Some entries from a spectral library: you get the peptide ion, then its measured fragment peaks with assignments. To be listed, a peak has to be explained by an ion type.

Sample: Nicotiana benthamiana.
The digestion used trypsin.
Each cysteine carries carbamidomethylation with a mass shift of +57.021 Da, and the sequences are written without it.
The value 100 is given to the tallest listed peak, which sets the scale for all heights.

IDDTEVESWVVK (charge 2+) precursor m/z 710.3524
mz:246.1770 int:18 <y_2>
mz:316.1470 int:30 <a_3>
mz:344.1460 int:15 <b_3>
mz:427.1870 int:16 <b_4-H2O>
mz:445.1900 int:11 <b_4>
mz:574.2380 int:22 <b_5>
mz:618.3710 int:33 <y_5>
mz:673.3130 int:37 <b_6>
mz:701.3480 int:33 <prec-H2O++>
mz:747.4030 int:100 <y_6>
mz:846.4710 int:80 <y_7>
mz:871.3580 int:25 <b_8-H2O>
mz:975.5190 int:37 <y_8>
mz:1076.5680 int:31 <y_9>
mz:1156.5270 int:11 <b_10-H2O>
mz:1191.5840 int:79 <y_10>
mz:1306.6331 int:11 <y_11>
Posterior probability: 99%

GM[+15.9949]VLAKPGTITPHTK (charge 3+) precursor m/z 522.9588
mz:304.1330 int:9 <b_3>
mz:353.2160 int:2 <b_4-CH4SO>
mz:417.2170 int:5 <b_4>
mz:482.2670 int:10 <y_4>
mz:503.9540 int:6 <y_14+++>
mz:517.2880 int:6 <prec-NH3+++>
mz:540.3130 int:5 <y_10++>
mz:575.8340 int:24 <y_11++>
mz:583.3150 int:10 <y_5>
mz:660.3660 int:3 <b_13++>
mz:672.8940 int:2 <y_13-H2O++>
mz:696.3970 int:5 <y_6>
mz:871.4830 int:2 <b_9>
mz:951.5260 int:19 <y_9>
mz:1263.7390 int:66 <y_12>
mz:1362.8101 int:100 <y_13>
Posterior probability: 99%

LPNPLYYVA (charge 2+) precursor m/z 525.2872
mz:507.3320 int:30 <a_5>
mz:535.3190 int:100 <b_5>
mz:681.3510 int:27 <b_6-NH3>
mz:698.3820 int:63 <b_6>
mz:861.4630 int:19 <b_7>
mz:960.5180 int:20 <b_8>
Posterior probability: 90%

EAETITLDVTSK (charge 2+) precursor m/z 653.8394
mz:335.1890 int:8 <y_3>
mz:413.1680 int:35 <b_4-H2O>
mz:431.1710 int:8 <b_4>
mz:549.2910 int:29 <y_5>
mz:662.3770 int:43 <y_6>
mz:763.4160 int:100 <y_7>
mz:876.5060 int:65 <y_8>
mz:977.5510 int:25 <y_9>
mz:1106.5909 int:38 <y_10>
Posterior probability: 99%